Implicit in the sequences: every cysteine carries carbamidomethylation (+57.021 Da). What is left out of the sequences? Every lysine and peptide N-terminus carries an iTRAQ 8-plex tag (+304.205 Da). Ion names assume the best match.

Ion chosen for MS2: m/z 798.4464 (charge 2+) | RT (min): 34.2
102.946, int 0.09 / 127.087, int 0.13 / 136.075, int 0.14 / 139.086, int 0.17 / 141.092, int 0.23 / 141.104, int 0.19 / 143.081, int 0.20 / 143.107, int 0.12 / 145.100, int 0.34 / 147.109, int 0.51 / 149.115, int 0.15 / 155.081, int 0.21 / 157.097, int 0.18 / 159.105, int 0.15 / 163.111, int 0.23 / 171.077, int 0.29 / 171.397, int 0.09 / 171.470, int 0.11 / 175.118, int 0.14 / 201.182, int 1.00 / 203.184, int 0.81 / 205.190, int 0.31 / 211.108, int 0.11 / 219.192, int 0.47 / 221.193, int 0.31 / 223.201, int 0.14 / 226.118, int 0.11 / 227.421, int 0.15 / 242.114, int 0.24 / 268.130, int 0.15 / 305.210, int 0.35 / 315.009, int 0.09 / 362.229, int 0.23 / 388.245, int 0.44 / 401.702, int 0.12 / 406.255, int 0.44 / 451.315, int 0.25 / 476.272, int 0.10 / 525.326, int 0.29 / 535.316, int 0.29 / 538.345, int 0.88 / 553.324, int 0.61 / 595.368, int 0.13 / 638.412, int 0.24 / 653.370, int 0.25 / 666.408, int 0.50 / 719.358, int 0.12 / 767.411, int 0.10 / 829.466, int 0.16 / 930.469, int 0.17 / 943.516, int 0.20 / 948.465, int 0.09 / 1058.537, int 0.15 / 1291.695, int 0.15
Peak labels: {"136.075": "imm(Y)", "305.210": "cleaved tag", "406.255": "b1", "451.315": "y1", "525.326": "a2", "535.316": "b2-H2O", "538.345": "y2", "553.324": "b2", "638.412": "a3", "653.370": "y3", "666.408": "b3", "767.411": "y4", "829.466": "b4", "930.469": "y5", "943.516": "b5", "1058.537": "b6"}
Sequences that fit:
  TFIYNN[+0.9840]SK: very strong, 99%
Calculated mass: 1594.8816 Da
Precursor error: -2.1 ppm
Share of listed intensity explained: 36%
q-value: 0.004
Neutral mass: 1594.878 Da

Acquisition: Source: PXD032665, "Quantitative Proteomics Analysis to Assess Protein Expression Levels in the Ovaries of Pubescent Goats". Species sampled: Capra hircus. The sample: strain: Anhui white goat; material: ovary; itraq mix: prepubertal and pubertal ovaries. The proteins underwent trypsin digestion. The instrument was Q Exactive HF.